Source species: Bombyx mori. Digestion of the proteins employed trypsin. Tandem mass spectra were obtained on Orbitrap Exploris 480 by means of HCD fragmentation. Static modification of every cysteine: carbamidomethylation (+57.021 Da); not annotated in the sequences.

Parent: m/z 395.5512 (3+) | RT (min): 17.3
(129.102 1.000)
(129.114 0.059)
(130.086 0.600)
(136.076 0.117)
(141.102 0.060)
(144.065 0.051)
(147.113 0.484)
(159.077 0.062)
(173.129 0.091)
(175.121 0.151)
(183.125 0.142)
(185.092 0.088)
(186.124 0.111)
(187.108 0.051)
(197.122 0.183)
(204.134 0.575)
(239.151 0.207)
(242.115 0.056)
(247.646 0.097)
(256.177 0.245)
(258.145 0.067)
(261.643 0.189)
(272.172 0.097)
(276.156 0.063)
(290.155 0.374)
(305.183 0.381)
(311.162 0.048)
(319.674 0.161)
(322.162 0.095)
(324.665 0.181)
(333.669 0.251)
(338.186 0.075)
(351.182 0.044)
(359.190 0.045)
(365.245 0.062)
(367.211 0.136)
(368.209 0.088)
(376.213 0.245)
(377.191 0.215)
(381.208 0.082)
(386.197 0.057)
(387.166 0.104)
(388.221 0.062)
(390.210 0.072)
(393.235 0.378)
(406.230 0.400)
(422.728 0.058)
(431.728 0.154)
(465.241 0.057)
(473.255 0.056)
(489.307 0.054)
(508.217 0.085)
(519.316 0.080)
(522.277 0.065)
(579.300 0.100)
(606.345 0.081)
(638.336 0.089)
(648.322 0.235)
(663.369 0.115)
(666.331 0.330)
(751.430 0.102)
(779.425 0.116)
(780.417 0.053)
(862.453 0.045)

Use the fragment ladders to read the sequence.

Precursor (3+) at m/z 395.5512: neutral mass 1183.632 Da.

y ions in order from the C-terminus, measured from water plus a proton (19.018):
y1 147.113: +128.095 = K
y2 204.134: +57.021 = G
y3 305.183: +101.049 = T
y4 406.230: +101.047 = T
y5 519.316: +113.086 = L/I
y6 606.345: +87.029 = S
y7 663.369: +57.024 = G
Subtracting the last y ion from MH+: 521.27 = residues not identified by this step

b ladder, read from the N-terminal end, beginning with a proton (1.007):
b2 256.177: +255.170 = a mass that would fit R + V
b3 393.235: +137.058 = H
b4 522.277: +129.042 = E
b5 579.300: +57.023 = G
b6 666.331: +87.031 = S
b7 779.425: +113.094 = L/I

Combined: [gap 255.170]HEGSLTTGK. These steps give only the mass of each gap. L is written for L/I.

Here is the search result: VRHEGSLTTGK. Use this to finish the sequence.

Gap 255.170 -> VR (255.170)
Whole peptide: calculated 1183.631 Da, measured 1183.632.

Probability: 99%
Ion assignments:
129.102	y1-H2O+
129.114	imm. R
130.086	y1-NH3+
147.113	y1+
159.077	int. TG
186.124	y2-H2O+
187.108	y2-NH3+
197.122	b3++
204.134	y2+
239.151	b2-NH3+
256.177	b2+
258.145	int. GSL
261.643	b4++
290.155	b5++
305.183	y3+
324.665	b6-H2O++
333.669	b6++
359.190	int. GSLT
365.245	a3+
376.213	b3-NH3+
381.208	b7-H2O++
388.221	y4-H2O+
390.210	b7++
393.235	b3+
406.230	y4+
431.728	b8-H2O++
465.241	y9++
519.316	y5+
522.277	b4+
579.300	b5+
606.345	y6+
638.336	a6+
648.322	b6-H2O+
663.369	y7+
666.331	b6+
779.425	b7+
862.453	b8-H2O+